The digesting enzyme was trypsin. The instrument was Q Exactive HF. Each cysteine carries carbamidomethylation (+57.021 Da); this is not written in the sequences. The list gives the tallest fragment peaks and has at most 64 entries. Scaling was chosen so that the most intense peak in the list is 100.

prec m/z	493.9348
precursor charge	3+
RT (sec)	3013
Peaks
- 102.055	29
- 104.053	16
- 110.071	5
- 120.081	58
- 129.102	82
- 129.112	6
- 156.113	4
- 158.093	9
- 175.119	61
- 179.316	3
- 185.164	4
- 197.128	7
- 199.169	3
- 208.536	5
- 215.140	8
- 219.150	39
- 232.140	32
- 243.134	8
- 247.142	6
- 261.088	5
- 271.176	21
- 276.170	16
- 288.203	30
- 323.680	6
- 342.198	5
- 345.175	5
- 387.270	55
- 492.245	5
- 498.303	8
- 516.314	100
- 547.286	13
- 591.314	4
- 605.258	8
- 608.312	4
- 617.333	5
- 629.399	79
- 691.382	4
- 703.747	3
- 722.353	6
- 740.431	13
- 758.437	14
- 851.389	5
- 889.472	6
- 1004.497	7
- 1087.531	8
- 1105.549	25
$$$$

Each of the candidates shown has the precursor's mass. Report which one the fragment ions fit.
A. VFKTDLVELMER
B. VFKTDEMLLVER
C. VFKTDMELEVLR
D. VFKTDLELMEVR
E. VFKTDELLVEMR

C.

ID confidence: very strong, 99%
Peak identities: Imm-E (102.055), Imm-M (104.053), Imm-F (120.081), Imm-R (129.112), y1-NH3 (158.093), y1 (175.119), internal EL-CO (215.140), a2 (219.150), internal EL (243.134), b2 (247.142), internal ME (261.088), y2-NH3 (271.176), internal FK (276.170), y2 (288.203), internal KTD (345.175), y3 (387.270), internal FKTD (492.245), y4-H2O (498.303), y4 (516.314), b5 (591.314), y10-H2O++ (608.312), y10++ (617.333), y5 (629.399), b6 (722.353), y6-H2O (740.431), y6 (758.437), b7 (851.389), y7 (889.472), y8 (1004.497), y9-H2O (1087.531), y9 (1105.549)